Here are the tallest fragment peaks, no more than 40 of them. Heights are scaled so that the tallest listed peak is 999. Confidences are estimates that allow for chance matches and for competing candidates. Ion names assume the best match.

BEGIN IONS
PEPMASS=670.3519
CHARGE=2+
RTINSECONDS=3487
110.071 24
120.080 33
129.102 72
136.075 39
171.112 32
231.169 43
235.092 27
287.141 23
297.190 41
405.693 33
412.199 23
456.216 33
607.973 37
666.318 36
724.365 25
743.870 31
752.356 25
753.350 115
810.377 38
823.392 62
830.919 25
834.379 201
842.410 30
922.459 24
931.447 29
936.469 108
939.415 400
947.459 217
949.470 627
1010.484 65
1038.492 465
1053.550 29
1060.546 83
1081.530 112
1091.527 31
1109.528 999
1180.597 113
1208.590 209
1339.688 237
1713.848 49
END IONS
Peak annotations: 231.17 y_2; 1053.55 y_9; 287.14 b_2; 810.38 b_6; 405.69 b_6(2+); 939.42 b_7; 1038.49 b_8; 1109.53 b_9; 1208.59 b_10; 1091.53 b_9-18; 1081.53 a_9; 1180.60 a_10; 1339.69 parent; 171.11 VA internal; 110.07 imm. H
Ranked matches:
1. [+42.0106]-MIKEEHEVAVL, 99%
Modifications: acetylation on the N-terminus; Monoisotopic mass: 1338.6853 Da; Precursor error: +2.9 ppm; Matched intensity: 58%; Bonds covered: 6 of 10; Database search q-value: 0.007
Further peaks fit a co-eluting peptide: YPKADMQILPVSGEFSRA (3+), giving 666.32 y_6; 753.35 y_7; 834.38 b_7; 947.46 b_8; 949.47 y_9; 1060.55 b_9

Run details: The sample comes from Bos taurus. Immunopeptidomics of Theileria parva-infected bovine lymphocyte cell lines with defined BoLA genotypes, to identify parasite peptides presented by BoLA-I and BoLA-DR as candidate T-cell antigens. These runs hold BoLA-DR (ILA-21) eluted peptides from individual cell lines, split into pooled odd and even HPLC fractions. Cell lysis, BoLA-I depletion then BoLA-DR immunoaffinity capture (ILA-21), acid elution, RP-HPLC fractionation with odd/even pooling; nanoLC-MS/MS on PepMap C18, HCD top20 on Orbitrap Fusion Lumos or Q Exactive HF-X. No enzymatic digestion preceded the measurement of these peptides.